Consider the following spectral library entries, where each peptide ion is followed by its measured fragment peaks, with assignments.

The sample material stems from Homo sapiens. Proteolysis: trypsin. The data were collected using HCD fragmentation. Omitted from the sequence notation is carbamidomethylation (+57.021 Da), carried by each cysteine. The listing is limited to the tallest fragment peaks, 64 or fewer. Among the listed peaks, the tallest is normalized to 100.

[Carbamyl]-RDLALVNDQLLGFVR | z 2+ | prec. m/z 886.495
175.119 | 9 "y(1)+"
187.143 | 1
288.203 | 2
298.114 | 3 "b(2)-NH3+"
315.140 | 4 "b(2)+"
328.221 | 2
377.146 | 2
394.171 | 2
411.196 | 3 "b(3)-NH3+"
478.278 | 2 "y(4)+"
482.238 | 4 "b(4)-NH3+"
560.847 | 3
595.313 | 2 "b(5)-NH3+"
601.225 | 5
612.347 | 2 "b(5)+"
691.360 | 2
700.289 | 4
711.413 | 3 "b(6)+"
799.371 | 3
806.915 | 5
815.482 | 2 "y(7)-NH3+"
825.443 | 3 "b(7)+"
832.506 | 22 "y(7)+"
833.522 | 7
833.934 | 2
843.535 | 7
844.526 | 2
850.784 | 2
851.130 | 2
851.473 | 4
856.484 | 5
863.463 | 2
864.992 | 41
868.513 | 1
869.504 | 9
877.472 | 3
877.982 | 100 "prec-NH3++"
897.476 | 3
898.460 | 1
923.460 | 5 "b(8)-NH3+"
940.484 | 14 "b(8)+"
947.531 | 3 "y(8)+"
1046.540 | 2
1061.565 | 6 "y(9)+"
1068.541 | 3 "b(9)+"
1160.642 | 7 "y(10)+"
1174.597 | 3
1181.629 | 2 "b(10)+"
1197.688 | 1
1240.703 | 10
1273.737 | 4 "y(11)+"
1274.718 | 2
1277.682 | 2 "b(11)-NH3+"
1294.697 | 2 "b(11)+"
1295.727 | 1
1344.771 | 4 "y(12)+"
1345.794 | 1
1351.729 | 2 "b(12)+"
1457.839 | 4 "y(13)+"
1552.837 | 1
1554.869 | 1 "y(14)-H2O+"
1572.863 | 3 "y(14)+"
1598.854 | 3
1612.790 | 1
Posterior probability: 0.99

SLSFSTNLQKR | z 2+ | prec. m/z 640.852
120.065 | 2
120.081 | 13 "immonium F"
128.107 | 2
129.102 | 2
162.091 | 2
173.129 | 100 "a(2)+"
175.119 | 31 "y(1)+"
201.105 | 2
201.124 | 52 "b(2)+"
207.113 | 25 "int SF-CO"
217.096 | 2 "int SF-H2O"
235.108 | 11 "int SF"
242.150 | 2 "int LQ"
243.133 | 2
252.135 | 2
260.160 | 2 "a(3)+"
270.145 | 31 "b(3)-H2O+"
288.127 | 2
288.156 | 28 "b(3)+"
294.951 | 2
303.214 | 14 "y(2)+"
304.130 | 4 "int SFS-H2O"
315.041 | 5
322.139 | 5 "int SFS"
372.191 | 5
389.217 | 8
391.160 | 2
399.204 | 2
407.229 | 4
417.214 | 14 "b(4)-H2O+"
423.743 | 5 "y(7)++"
431.274 | 18 "y(3)+"
486.233 | 2
496.987 | 2
497.279 | 9 "y(8)++"
504.240 | 2 "b(5)-H2O+"
522.259 | 4 "b(5)+"
531.790 | 6 "y(9)-H2O++"
540.794 | 44 "y(9)++"
544.356 | 14 "y(4)+"
587.276 | 2
597.339 | 5 "y(10)++"
622.846 | 4
631.848 | 9 "prec-H2O++"
658.292 | 2
658.400 | 25 "y(5)+"
737.346 | 2 "b(7)+"
742.420 | 2 "y(6)-NH3+"
759.448 | 40 "y(6)+"
788.362 | 2
789.370 | 2
793.432 | 4
811.448 | 2
824.338 | 2
829.461 | 9 "y(7)-NH3+"
846.480 | 79 "y(7)+"
850.436 | 2 "b(8)+"
888.338 | 2
889.341 | 5
993.547 | 30 "y(8)+"
1062.572 | 2 "y(9)-H2O+"
1063.562 | 6 "y(9)-NH3+"
1080.581 | 58 "y(9)+"
1081.367 | 2
Posterior probability: 0.99

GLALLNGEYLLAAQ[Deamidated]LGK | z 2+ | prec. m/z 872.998
143.118 | 20 "a(2)+"
147.112 | 7 "y(1)+"
171.113 | 36 "b(2)+"
172.071 | 10
197.128 | 8
204.134 | 11 "y(2)+"
228.134 | 9
242.150 | 84 "b(3)+"
256.166 | 8 "int LAA"
259.104 | 10
284.199 | 6
310.213 | 7
316.129 | 6
317.218 | 10 "y(3)+"
327.239 | 27 "a(4)+"
355.232 | 42 "b(4)+"
387.167 | 9
403.165 | 8
411.185 | 7
423.297 | 6
424.254 | 7
440.325 | 9
515.220 | 8
517.303 | 26 "y(5)+"
557.619 | 7
557.970 | 15
558.053 | 32
558.122 | 64
558.194 | 60
558.263 | 46
558.356 | 20
558.432 | 10
558.518 | 9
586.264 | 9
588.335 | 28 "y(6)+"
672.358 | 7
674.383 | 32
682.401 | 7
690.353 | 7
700.295 | 7
701.421 | 27 "y(7)+"
771.076 | 8
773.418 | 7
787.474 | 8
799.374 | 20
814.508 | 20 "y(8)+"
816.411 | 6
830.441 | 19
831.451 | 29
836.418 | 8
943.534 | 9
945.518 | 7
977.563 | 36 "y(9)+"
1042.573 | 6
1107.612 | 7
1114.576 | 8
1154.690 | 59
1155.689 | 100
1157.661 | 24 "b(11)+"
1163.631 | 47 "y(11)+"
1277.682 | 71 "y(12)+"
1390.759 | 32 "y(13)+"
1457.778 | 8
1458.784 | 10
Posterior probability: 0.99

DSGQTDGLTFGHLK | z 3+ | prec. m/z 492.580
110.072 | 11 "immonium H"
115.051 | 7
120.082 | 11 "immonium F"
129.067 | 8
130.051 | 25
130.087 | 6 "y(1)-NH3+"
139.051 | 5
145.062 | 5 "int SG"
147.114 | 11 "y(1)+"
157.062 | 11
169.062 | 15
175.073 | 79 "a(2)+"
185.057 | 21 "b(2)-H2O+"
186.089 | 26 "int GQ"
195.090 | 11 "int GH"
203.068 | 34 "b(2)+"
217.083 | 9 "int TD"
221.130 | 8
224.068 | 5
242.079 | 17 "b(3)-H2O+"
251.152 | 7 "int HL"
259.106 | 5
260.199 | 15 "y(2)+"
274.105 | 13 "int TDG"
277.116 | 7
287.137 | 5 "int GQT"
301.179 | 9 "y(5)++"
308.175 | 7 "int GHL"
342.158 | 11 "int FGH"
351.703 | 15 "y(6)++"
359.194 | 6
385.138 | 10
397.258 | 11 "y(3)+"
419.244 | 6
427.752 | 6 "y(8)-H2O++"
436.757 | 7 "y(8)++"
443.207 | 11 "int TFGH"
452.219 | 5
454.281 | 45 "y(4)+"
470.225 | 5
494.270 | 6 "y(9)++"
535.789 | 10 "y(10)-H2O++"
544.794 | 18 "y(10)++"
556.292 | 13
591.307 | 9
599.820 | 10 "y(11)-H2O++"
600.315 | 16 "y(11)-NH3++"
601.350 | 58 "y(5)+"
619.818 | 10
626.212 | 5
628.330 | 6 "y(12)-H2O++"
628.824 | 8 "y(12)-NH3++"
637.337 | 9 "y(12)++"
643.238 | 10 "b(7)-H2O+"
661.245 | 7 "b(7)+"
684.388 | 5 "y(6)-H2O+"
702.398 | 100 "y(6)+"
815.483 | 8 "y(7)+"
846.493 | 7
854.495 | 5 "y(8)-H2O+"
872.505 | 37 "y(8)+"
987.532 | 24 "y(9)+"
1070.570 | 6 "y(10)-H2O+"
1088.582 | 29 "y(10)+"
Posterior probability: 0.99

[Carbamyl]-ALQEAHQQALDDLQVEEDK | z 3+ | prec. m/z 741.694
101.071 | 18 "immonium Q"
102.055 | 15 "immonium E"
115.050 | 23 "b(1)+"
130.086 | 16 "y(1)-NH3+"
147.113 | 16 "y(1)+"
157.134 | 33 "int AL-CO"
159.076 | 12
173.128 | 12
185.128 | 21 "int AL"
201.123 | 25 "int LD-CO"
221.128 | 18
228.134 | 42 "b(2)+"
229.118 | 19 "int LD"
242.150 | 22 "int LQ"
249.124 | 12
261.156 | 16
262.140 | 22 "y(2)+"
344.145 | 19 "int LDD"
356.193 | 11 "b(3)+"
373.172 | 14 "y(3)-H2O+"
391.182 | 16 "y(3)+"
418.208 | 12
419.712 | 17
475.227 | 19 "b(8)++"
485.236 | 13 "b(4)+"
510.746 | 29 "b(9)++"
520.224 | 32 "y(4)+"
559.318 | 12
594.263 | 12
619.293 | 52 "y(5)+"
719.870 | 11
729.341 | 11 "y(6)-H2O+"
730.326 | 20 "y(6)-NH3+"
747.352 | 48 "y(6)+"
786.447 | 17
793.357 | 28
821.390 | 13 "b(7)+"
834.901 | 14
860.437 | 25 "y(7)+"
869.919 | 17 "y(15)++"
895.477 | 14
906.446 | 15
918.478 | 14
925.936 | 17
934.437 | 24 "y(16)++"
934.938 | 35 "y(16)++ iso1"
949.449 | 29 "b(8)+"
975.462 | 43 "y(8)+"
977.477 | 12
981.444 | 18
986.570 | 11
989.466 | 13 "y(17)-H2O++"
989.957 | 44 "y(17)-NH3++"
998.466 | 21 "y(17)++"
1008.559 | 12
1020.488 | 50 "b(9)+"
1055.009 | 12 "y(18)++"
1055.508 | 37
1090.489 | 100 "y(9)+"
1123.593 | 12
1152.583 | 14
1203.575 | 35 "y(10)+"
1274.609 | 18 "y(11)+"
1281.663 | 24
Posterior probability: 0.99

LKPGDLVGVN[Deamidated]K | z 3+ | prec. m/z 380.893
120.082 | 4
129.103 | 74 "y(1)-H2O+"
130.087 | 11 "y(1)-NH3+"
147.114 | 23 "y(1)+"
155.083 | 4 "int PG"
157.098 | 9 "int VG"
175.121 | 3
185.166 | 3
194.117 | 3
197.166 | 3
198.125 | 3
209.094 | 4
210.112 | 7
226.120 | 13
242.188 | 11 "b(2)+"
244.131 | 12 "y(2)-H2O+"
245.113 | 4 "y(2)-NH3+"
256.147 | 4 "b(5)++"
259.154 | 4 "y(5)++"
261.158 | 14
262.141 | 48 "y(2)+"
270.110 | 46 "int PGD"
270.183 | 4 "int LVG"
272.126 | 4 "int GVN[Deamidated]"
279.210 | 3
287.137 | 9
293.224 | 16
298.694 | 10
325.718 | 3
331.189 | 5
348.229 | 4
355.201 | 14
361.209 | 7 "y(3)+"
371.194 | 3 "int VGVN[Deamidated]"
383.195 | 32 "int PGDL"
398.205 | 4 "int KPGD"
408.191 | 5
411.190 | 3
417.249 | 36
418.232 | 100 "y(4)+"
426.200 | 6
448.259 | 4
450.248 | 9 "y(9)++"
454.272 | 3
468.285 | 3
482.256 | 4
483.314 | 3
493.280 | 5 "b(5)-H2O+"
494.268 | 3 "b(5)-NH3+"
496.282 | 5
511.292 | 28 "b(5)+"
514.297 | 6 "y(10)++"
516.318 | 8
517.302 | 24 "y(5)+"
521.274 | 4
539.287 | 30 "int PGDLVG"
564.317 | 3
565.340 | 3
596.381 | 3 "a(6)+"
607.350 | 20 "b(6)-NH3+"
610.362 | 3
624.376 | 26 "b(6)+"
630.385 | 3 "y(6)+"
802.436 | 8 "y(8)+"
Posterior probability: 0.99